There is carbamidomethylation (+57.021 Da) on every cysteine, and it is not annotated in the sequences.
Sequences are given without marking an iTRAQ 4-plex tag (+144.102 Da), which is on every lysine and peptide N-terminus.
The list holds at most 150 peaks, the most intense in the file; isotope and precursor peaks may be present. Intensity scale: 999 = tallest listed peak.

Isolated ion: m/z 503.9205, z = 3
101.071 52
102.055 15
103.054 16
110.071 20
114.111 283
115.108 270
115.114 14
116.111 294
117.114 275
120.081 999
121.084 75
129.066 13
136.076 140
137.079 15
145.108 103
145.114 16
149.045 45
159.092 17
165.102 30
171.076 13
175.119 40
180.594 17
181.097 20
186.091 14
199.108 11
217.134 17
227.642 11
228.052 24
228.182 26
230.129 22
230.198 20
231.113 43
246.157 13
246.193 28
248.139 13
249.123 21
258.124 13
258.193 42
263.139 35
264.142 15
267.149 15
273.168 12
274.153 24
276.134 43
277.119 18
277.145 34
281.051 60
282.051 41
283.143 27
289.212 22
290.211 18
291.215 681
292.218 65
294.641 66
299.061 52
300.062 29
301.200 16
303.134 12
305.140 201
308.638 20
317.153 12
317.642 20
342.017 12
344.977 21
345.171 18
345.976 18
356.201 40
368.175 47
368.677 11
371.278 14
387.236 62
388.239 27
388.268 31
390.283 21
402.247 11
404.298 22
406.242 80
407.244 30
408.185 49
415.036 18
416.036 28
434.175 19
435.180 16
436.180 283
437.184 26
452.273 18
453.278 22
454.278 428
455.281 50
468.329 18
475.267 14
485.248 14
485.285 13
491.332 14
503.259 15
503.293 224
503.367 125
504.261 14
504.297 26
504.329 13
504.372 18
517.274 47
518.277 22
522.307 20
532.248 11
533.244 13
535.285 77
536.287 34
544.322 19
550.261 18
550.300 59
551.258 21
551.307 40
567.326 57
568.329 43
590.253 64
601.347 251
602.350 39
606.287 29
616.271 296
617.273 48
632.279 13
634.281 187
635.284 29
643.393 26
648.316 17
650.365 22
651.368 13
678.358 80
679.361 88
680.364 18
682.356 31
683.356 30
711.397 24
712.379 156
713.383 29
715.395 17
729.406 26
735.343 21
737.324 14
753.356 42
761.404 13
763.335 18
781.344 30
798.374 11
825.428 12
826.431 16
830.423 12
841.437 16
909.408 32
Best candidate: CMPTFQFYK
Match confidence: high
Chemical formula: C65[13C]6H104N14[15N]2O16S2 | Theoretical neutral mass: 1508.7400 Da | Share of listed intensity explained: 65% | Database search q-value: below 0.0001 | Protein's organism: Mus musculus | Measured neutral mass: 1508.740 Da | Order not shown by the fragments: P3-T4
Explained peaks: {"101.071": "immonium Q", "114.111": "tag reporter", "115.108": "tag reporter", "115.114": "tag reporter", "116.111": "tag reporter", "117.114": "tag reporter", "120.081": "immonium F", "121.084": "immonium F 13C", "136.076": "immonium Y", "137.079": "immonium Y 13C", "145.108": "tag ion", "181.097": "int. PT-H2O", "199.108": "int. PT", "227.642": "y2²⁺", "231.113": "int. TF-H2O", "248.139": "int. FQ-CO", "249.123": "int. TF", "276.134": "int. FQ", "277.145": "a1", "291.215": "y1", "292.218": "y1 13C", "305.140": "b1", "408.185": "a2", "436.180": "b2", "437.184": "b2 13C", "454.278": "y2", "455.281": "y2 13C", "601.347": "y3", "602.350": "y3 13C", "606.287": "a4", "616.271": "b4-H2O", "617.273": "b4-H2O 13C", "634.281": "b4", "635.284": "b4 13C", "711.397": "y4-H2O", "712.379": "y4-NH3", "713.383": "y4-NH3 13C", "729.406": "y4", "753.356": "a5", "763.335": "b5-H2O", "781.344": "b5", "909.408": "b6"}

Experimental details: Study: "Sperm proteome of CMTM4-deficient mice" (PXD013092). Origin (species): Mus musculus. Conditions of this sample: material: sperm; itraq mix: Cmtm4 knockout and wild type. Cleaved with trypsin. For these measurements the instrument was Q Exactive.